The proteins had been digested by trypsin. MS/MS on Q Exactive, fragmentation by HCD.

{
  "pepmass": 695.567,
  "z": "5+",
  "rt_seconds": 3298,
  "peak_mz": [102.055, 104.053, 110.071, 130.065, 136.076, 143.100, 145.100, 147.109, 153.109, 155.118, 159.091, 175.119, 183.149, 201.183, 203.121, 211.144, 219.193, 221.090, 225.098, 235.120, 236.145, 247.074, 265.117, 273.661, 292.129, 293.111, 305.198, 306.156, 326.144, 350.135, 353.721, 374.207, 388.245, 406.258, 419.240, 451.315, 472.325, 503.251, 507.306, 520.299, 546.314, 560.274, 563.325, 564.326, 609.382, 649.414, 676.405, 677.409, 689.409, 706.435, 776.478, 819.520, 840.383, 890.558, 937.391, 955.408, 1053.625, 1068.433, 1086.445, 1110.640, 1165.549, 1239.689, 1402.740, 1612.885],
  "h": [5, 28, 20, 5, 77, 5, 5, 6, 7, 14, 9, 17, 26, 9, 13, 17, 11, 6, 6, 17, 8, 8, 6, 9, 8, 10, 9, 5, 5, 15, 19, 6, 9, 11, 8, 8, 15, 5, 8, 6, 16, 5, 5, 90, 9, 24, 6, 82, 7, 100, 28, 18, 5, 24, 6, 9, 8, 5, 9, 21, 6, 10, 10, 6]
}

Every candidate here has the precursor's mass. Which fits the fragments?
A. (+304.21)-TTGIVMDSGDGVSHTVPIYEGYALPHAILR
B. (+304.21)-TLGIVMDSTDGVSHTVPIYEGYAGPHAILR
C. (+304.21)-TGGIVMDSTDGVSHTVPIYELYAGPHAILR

Option A, (+304.21)-TTGIVMDSGDGVSHTVPIYEGYALPHAILR. Count of matched b and y ions: 18 for A, 7 for B and 12 for C.

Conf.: 0.99
Peak labels: y1 +R (175.119), y4 +AIL (472.325), y5 +H (609.382), y5^2 (305.198), y6 +P (706.435), y6^2 (353.721), y7 +L (819.520), y8 +A (890.558), y9 +Y (1053.625), y10 +G (1110.640), y11 +E (1239.689), y12 +Y (1402.740), y14 +PI (1612.885), b1 +(+304.21)-T (406.258), b2 +T (507.306), b3 +G (564.326), b4 +I (677.409), b5 +V (776.478), y6-NH3 (689.409), b3-H2O (546.314), a4 (649.414), internal PI-CO (183.149), internal PI (211.144), internal GY (221.090), internal SH (225.098), internal PH (235.120), internal MD (247.074), internal YE-CO (265.117), internal GYA (292.129), internal YE (293.111), internal PHA (306.156), internal SHT (326.144), internal YEG (350.135), internal PIY (374.207), internal ALPH (419.240), internal PIYE (503.251), internal PIYEG (560.274), imm. E (102.055), imm. M (104.053), imm. H (110.071), imm. Y (136.076)